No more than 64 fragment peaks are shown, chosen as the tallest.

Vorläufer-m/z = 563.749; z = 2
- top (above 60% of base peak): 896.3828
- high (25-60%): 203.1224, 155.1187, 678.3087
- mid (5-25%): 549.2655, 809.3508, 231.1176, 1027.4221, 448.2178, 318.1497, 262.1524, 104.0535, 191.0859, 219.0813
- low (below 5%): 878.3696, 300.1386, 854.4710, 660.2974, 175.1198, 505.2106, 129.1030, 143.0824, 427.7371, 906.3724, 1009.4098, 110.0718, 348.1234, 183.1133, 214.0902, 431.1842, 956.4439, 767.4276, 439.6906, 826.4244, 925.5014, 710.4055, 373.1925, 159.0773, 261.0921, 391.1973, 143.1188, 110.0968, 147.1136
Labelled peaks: y1 = 175.1198, y2 = 262.1524, y3 = 391.1973, y4 = 448.2178, y5 = 549.2655, y6 = 678.3087, y7 = 809.3508, y8 = 896.3828, y9 = 1027.4221, b2 = 231.1176, b3 = 318.1497, y6-H2O = 660.2974, y8-H2O = 878.3696, y8-H2O++ = 439.6906, y9-H2O = 1009.4098, y9-H2O++ = 505.2106, b3-H2O = 300.1386, b4-H2O = 431.1842, a2 = 203.1224, int TG = 159.0773, int MS-CO = 191.0859, int MS = 219.0813, int ME = 261.0921, int SME = 348.1234, imm. M = 104.0535
Possible identities: {"VMSMETGESR": 0.99}
Modified residues: none; Molecular formula: C43H75N13O18S2; Share of listed intensity explained: 84%; Backbone bonds with an ion: 9 of 9; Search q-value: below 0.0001; Measured neutral mass: 1125.483 Da; Residues the ladder does not order: none

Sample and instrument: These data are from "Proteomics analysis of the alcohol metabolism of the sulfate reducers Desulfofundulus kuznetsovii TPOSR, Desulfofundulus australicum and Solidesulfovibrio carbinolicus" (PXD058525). Sample conditions: material: cells; genotype: wild type; treatment: electron donor: methanol; dose: 20 mM; medium: sulfate basal medium with cobalt and vitamin B12; time: mid-exponential phase. Digestion protease: trypsin. These are HCD spectra acquired on Orbitrap Exploris 480.